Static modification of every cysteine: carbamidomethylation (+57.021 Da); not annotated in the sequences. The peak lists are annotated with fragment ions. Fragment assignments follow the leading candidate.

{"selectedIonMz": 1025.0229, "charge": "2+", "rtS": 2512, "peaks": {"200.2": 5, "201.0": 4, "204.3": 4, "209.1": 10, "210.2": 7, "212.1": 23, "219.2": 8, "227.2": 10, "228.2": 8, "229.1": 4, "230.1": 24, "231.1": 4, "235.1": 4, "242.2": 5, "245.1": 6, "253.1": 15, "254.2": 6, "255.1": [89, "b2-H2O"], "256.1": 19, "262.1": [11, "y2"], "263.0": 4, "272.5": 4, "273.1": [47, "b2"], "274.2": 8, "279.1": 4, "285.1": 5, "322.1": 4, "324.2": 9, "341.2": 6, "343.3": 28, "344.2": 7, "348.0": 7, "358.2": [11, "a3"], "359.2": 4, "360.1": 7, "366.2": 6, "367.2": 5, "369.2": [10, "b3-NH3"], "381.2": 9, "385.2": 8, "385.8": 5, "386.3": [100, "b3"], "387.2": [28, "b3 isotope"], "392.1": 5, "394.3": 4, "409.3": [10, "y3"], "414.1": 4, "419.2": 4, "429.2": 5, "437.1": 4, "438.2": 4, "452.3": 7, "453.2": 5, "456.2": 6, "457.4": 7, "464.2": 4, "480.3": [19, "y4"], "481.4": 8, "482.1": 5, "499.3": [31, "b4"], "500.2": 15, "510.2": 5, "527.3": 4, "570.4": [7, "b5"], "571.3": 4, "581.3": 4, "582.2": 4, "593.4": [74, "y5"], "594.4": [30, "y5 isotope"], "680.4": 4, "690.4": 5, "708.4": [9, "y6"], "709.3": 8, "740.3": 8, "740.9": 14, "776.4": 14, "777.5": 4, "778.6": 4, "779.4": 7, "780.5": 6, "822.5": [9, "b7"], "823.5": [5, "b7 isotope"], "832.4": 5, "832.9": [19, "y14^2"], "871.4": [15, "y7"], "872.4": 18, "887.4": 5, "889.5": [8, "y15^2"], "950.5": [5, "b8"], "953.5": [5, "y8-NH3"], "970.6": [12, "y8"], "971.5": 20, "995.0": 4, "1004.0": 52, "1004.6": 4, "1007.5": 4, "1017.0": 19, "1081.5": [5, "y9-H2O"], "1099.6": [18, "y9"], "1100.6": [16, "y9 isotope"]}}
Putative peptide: (+43.01)-TQLIAHDKEVYDIAFSR - 90%
Mods: carbamylation on the N-terminus; Intensity explained: 49%; Backbone bonds with an ion: 13 of 16; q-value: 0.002; From protein: DDB1- and CUL4-associated factor 7 (DCAF7, P61962); Location: 168-184; Protein's organism: Homo sapiens

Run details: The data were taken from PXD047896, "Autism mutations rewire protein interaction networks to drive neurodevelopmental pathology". The sample derives from Homo sapiens. The proteins underwent trypsin digestion. Fragmentation was done with HCD. Low-resolution MS/MS; allow 0.5 m/z on fragment masses.